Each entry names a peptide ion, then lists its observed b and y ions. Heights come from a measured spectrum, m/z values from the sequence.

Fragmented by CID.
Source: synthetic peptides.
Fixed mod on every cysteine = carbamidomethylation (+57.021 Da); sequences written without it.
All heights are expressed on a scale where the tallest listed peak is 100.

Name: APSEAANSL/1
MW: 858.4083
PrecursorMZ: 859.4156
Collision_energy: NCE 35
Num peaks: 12
256.129 1 b3
333.177 4 y3
385.172 43 b4
404.214 1 y4
456.209 54 b5
475.251 9 y5
527.246 49 b6
604.294 5 y6
641.289 100 b7
691.326 10 y7
728.321 90 b8
788.378 11 y8

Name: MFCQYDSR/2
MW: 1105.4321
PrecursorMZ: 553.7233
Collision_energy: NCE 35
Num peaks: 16
175.119 1 y1
262.151 32 y2
279.116 21 b2
334.654 1 y5 2+
377.178 13 y3
414.669 42 y6 2+
439.147 19 b3
488.203 22 y7 2+
540.241 24 y4
567.205 10 b4
668.300 35 y5
730.269 6 b5
828.331 100 y6
845.296 27 b6
932.328 1 b7
975.399 13 y7

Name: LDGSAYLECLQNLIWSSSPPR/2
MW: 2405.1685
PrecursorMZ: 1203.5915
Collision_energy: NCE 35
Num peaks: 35
369.224 11 y3
373.172 1 b4
444.209 1 b5
456.257 8 y4
543.289 14 y5
578.809 1 y10 2+
607.272 4 b6
630.321 38 y6
642.838 1 y11 2+
720.356 4 b7
779.396 2 y13 2+
816.400 100 y7
849.399 5 b8
900.459 2 y15 2+
929.484 43 y8
981.991 1 y16 2+
1009.430 6 b9
1017.509 3 y17 2+
1042.568 10 y9
1089.536 7 y19 2+
1122.514 8 b10
1156.611 27 y10
1250.572 11 b11
1284.670 28 y11
1364.615 9 b12
1397.754 12 y12
1477.699 19 b13
1557.784 25 y13
1590.783 22 b14
1686.827 20 y14
1776.863 10 b15
1799.911 13 y15
1863.895 4 b16
1950.927 6 b17
1962.974 5 y16

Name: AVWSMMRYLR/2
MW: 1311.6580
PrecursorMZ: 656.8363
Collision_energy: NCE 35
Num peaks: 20
288.203 9 y2
357.192 5 b3
431.707 7 b7 2+
435.228 9 y6 2+
444.224 13 b4
451.266 35 y3
478.744 19 y7 2+
513.238 7 b8 2+
569.780 8 b9 2+
571.784 45 y8 2+
607.367 11 y4
621.318 21 y9 2+
706.305 6 b6
738.408 8 y5
862.406 26 b7
869.448 6 y6
956.480 12 y7
1025.470 24 b8
1138.554 100 b9
1142.560 7 y8

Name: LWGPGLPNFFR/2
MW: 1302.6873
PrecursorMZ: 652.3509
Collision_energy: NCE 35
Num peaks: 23
300.171 20 b2
322.187 2 y2
340.679 1 y5 2+
357.192 11 b3
425.732 1 y7 2+
454.245 1 b4
469.256 2 y3
474.259 18 y8 2+
502.769 84 y9 2+
511.266 4 b5
583.299 1 y4
595.809 26 y10 2+
624.350 53 b6
680.352 100 y5
721.403 1 b7
793.436 5 y6
835.446 1 b8
850.457 4 y7
947.510 41 y8
982.515 2 b9
1004.531 97 y9
1129.583 2 b10
1190.611 1 y10

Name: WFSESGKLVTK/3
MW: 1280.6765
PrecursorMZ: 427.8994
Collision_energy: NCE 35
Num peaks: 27
147.113 2 y1
174.118 1 y3 2+
230.660 2 y4 2+
248.160 3 y2
294.708 1 y5 2+
323.218 3 y6 2+
334.155 8 b2
347.229 6 y3
366.734 31 y7 2+
421.187 1 b3
431.256 2 y8 2+
460.313 8 y4
468.235 1 b8 2+
474.772 67 y9 2+
548.306 100 y10 2+
550.230 4 b4
568.293 11 b10 2+
588.408 1 y5
637.262 1 b5
645.429 1 y6
694.283 1 b6
732.461 1 y7
822.378 1 b7
861.504 1 y8
935.462 1 b8
948.536 1 y9
1034.531 1 b9